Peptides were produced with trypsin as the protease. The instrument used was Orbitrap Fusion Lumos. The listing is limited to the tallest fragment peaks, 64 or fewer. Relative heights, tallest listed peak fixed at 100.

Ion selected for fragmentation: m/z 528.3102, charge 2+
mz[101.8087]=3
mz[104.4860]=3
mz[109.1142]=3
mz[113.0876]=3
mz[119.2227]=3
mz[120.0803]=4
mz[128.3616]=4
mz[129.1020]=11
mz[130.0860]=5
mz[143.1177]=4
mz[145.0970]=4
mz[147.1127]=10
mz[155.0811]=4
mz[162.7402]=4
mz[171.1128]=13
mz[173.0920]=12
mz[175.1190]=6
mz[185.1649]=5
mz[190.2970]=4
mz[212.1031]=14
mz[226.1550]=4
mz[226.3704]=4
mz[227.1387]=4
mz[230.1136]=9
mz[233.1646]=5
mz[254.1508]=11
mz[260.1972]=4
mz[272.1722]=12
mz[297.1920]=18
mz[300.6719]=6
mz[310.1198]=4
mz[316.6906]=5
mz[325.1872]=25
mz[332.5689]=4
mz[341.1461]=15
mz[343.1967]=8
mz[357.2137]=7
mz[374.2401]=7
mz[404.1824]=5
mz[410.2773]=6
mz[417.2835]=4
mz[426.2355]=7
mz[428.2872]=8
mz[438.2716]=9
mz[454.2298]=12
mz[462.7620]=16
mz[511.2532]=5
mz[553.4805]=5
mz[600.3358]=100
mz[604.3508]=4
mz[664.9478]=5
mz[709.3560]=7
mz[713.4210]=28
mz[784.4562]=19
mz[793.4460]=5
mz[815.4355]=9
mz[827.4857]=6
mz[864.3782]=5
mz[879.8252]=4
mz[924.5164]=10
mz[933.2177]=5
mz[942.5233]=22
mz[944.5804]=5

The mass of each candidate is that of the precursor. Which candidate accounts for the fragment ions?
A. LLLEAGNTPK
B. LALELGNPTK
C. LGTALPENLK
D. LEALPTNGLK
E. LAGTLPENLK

It is C, LGTALPENLK. For the b and y ions, the match counts are 2 for A, 2 for B, 11 for C, 3 for D and 9 for E.

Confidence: 0.99
What each peak is:
129.1020,y_1-H2O
130.0860,y_1-NH3
143.1177,a_2
145.0970,int TA-CO
147.1127,y_1
155.0811,int TA-H2O
171.1128,b_2
173.0920,int TA
212.1031,int GTA-H2O
230.1136,int GTA
254.1508,b_3-H2O
260.1972,y_2
300.6719,y_5 2+
325.1872,b_4-H2O
341.1461,int PEN
343.1967,b_4
357.2137,y_6 2+
374.2401,y_3
438.2716,b_5-H2O
454.2298,int LPEN
462.7620,y_9-H2O 2+
600.3358,y_5
713.4210,y_6
784.4562,y_7
924.5164,y_9-H2O
942.5233,y_9